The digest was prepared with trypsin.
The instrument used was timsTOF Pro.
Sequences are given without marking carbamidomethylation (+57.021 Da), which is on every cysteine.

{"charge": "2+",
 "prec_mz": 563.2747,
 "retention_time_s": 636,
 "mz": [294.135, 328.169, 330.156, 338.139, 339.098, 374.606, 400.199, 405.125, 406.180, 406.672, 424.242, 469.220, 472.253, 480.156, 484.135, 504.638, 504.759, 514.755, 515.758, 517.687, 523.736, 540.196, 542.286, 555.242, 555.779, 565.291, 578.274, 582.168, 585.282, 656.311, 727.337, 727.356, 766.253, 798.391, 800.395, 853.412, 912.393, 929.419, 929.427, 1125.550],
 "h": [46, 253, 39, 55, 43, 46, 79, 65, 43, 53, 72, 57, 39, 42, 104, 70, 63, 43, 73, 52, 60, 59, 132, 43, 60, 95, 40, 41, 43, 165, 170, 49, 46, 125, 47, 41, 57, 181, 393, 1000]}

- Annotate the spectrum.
  precursor 1125.550
y9 929.427
b3 328.169
y6 656.311
y8 798.391
y9-NH3 912.393
y7 727.356
y10(2+) 514.755

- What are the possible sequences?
  PVMAADHGATR, probability 0.99

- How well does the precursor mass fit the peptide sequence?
  The m/z calculates to 563.2771, so the error is -4.3 ppm.

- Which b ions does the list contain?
  b3.

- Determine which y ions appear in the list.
  y6, y7, y8, y9 and y10.

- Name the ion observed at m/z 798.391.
  The m/z 798.391 peak is y8, meaning the last 8 residues (AADHGATR), charge 1+.